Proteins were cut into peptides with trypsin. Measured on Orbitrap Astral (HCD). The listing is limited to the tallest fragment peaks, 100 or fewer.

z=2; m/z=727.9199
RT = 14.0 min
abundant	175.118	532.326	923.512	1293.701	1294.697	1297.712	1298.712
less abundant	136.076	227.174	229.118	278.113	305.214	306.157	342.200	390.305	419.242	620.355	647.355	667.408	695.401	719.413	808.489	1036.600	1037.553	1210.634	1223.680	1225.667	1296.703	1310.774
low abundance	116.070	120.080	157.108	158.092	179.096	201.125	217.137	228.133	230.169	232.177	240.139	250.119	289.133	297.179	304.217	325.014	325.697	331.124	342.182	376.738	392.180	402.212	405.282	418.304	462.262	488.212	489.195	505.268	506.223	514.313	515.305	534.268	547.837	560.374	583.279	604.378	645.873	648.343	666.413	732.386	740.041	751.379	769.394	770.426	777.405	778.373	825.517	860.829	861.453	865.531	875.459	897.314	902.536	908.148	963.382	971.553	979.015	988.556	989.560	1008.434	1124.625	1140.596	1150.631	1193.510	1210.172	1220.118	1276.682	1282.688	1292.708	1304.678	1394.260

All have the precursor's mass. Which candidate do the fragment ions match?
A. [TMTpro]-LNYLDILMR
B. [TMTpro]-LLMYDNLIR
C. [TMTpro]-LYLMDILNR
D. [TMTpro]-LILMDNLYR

It's A: [TMTpro]-LNYLDILMR.

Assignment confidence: confident
Marked peaks: 136.076 [immonium Y]; 157.108 [y1-H2O]; 158.092 [y1-NH3]; 175.118 [y1]; 201.125 [int. LD-CO]; 227.174 [int. IL]; 229.118 [int. LD]; 250.119 [int. NY-CO]; 278.113 [int. NY]; 289.133 [y2-NH3]; 305.214 [intact tag]; 306.157 [y2]; 342.200 [int. LDI]; 390.305 [a1]; 392.180 [int. YLD]; 402.212 [y3-NH3]; 418.304 [b1]; 419.242 [y3]; 462.262 [y7++]; 505.268 [int. YLDI]; 506.223 [int. NYLD]; 514.313 [y4-H2O]; 515.305 [b2-NH3]; 532.326 [y4]; 647.355 [y5]; 667.408 [a3]; 695.401 [b3]; 719.413 [precursor-NH3++]; 808.489 [b4]; 923.512 [b5]; 1036.600 [b6]; 1037.553 [y8]